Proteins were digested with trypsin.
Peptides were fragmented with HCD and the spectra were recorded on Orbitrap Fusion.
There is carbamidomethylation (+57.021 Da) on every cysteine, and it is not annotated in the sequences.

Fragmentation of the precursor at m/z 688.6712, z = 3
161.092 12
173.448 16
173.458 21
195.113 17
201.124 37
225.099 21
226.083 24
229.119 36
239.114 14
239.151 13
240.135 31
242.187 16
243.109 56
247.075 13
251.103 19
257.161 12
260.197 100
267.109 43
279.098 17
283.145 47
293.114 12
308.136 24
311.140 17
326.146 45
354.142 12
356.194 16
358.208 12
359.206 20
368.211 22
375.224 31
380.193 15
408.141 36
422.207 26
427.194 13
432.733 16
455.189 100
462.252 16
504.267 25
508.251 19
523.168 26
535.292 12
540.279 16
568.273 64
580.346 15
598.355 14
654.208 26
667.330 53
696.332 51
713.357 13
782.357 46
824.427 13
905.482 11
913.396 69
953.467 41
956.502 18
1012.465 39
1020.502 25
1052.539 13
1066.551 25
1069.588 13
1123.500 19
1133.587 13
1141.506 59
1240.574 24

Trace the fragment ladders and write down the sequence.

The precursor ion at m/z 688.6712 carries charge 3+, so its neutral mass is 2062.992 Da.

From the C-terminus, the y series, with water plus one proton (19.018) as its origin:
y2 260.197: +241.179 = a gap that fits K + L/I (order open)
y3 375.224: +115.027 = D
y4 504.267: +129.043 = E
y5 667.330: +163.063 = Y
y6 782.357: +115.027 = D
y7 913.396: +131.039 = M
y8 1012.465: +99.069 = V
y9 1141.506: +129.041 = E
y10 1240.574: +99.068 = V
Delta mass, final y ion to intact peptide (MH+): 823.43 = a stretch that the mass alone does not identify

Series: b; read from: N-terminus; start: a proton (1.007):
b 326.146: +325.139 = a stretch that the mass alone does not identify
b 455.189: +129.043 = E
b 568.273: +113.084 = L/I
b 696.332: +128.059 = Q
b 824.427: +128.095 = K
b 1052.539: +228.112 = a gap that fits D + L/I, or E + V, or M + P (order open)

So far the sequence reads {325.139}ELQKVEVMDYED{241.179}, with masses in place of the unread parts. L is written for L/I.

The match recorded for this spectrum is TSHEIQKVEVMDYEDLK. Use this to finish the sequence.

Gap 325.139 -> TSH (325.139)
Gap 241.179 -> LK (241.179)
Its calculated mass is 2062.988 Da, and the precursor gives 2062.992.

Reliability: confident
Labelled peaks: y2 = 260.197; y3 = 375.224; y4 = 504.267; y5 = 667.330; y6 = 782.357; y7 = 913.396; y8 = 1012.465; y9 = 1141.506; y10 = 1240.574; b3 = 326.146; b4 = 455.189; b5 = 568.273; b6 = 696.332; b7 = 824.427; b8++ = 462.252; b9 = 1052.539; y2-H2O = 242.187; y9-H2O = 1123.500; b3-H2O = 308.136; b8-H2O = 905.482; b10-H2O = 1133.587; a2 = 161.092; a4 = 427.194; a5 = 540.279; int. VE-CO = 201.124; int. SH = 225.099; int. VE = 229.119; int. HE-CO = 239.114; int. MD = 247.075; int. DY-CO = 251.103; int. QK = 257.161; int. HE = 267.109; int. DY = 279.098; int. YE = 293.114; int. SHE = 354.142; int. HEI = 380.193; int. DYE = 408.141; int. HEIQ = 508.251; int. DYED = 523.168
Probable second peptide in the scan: NQIEENLLM(+15.99)QK (2+), giving b2 = 243.109; b3 = 356.194; y3 = 422.207; y4 = 535.292; y8 = 1020.502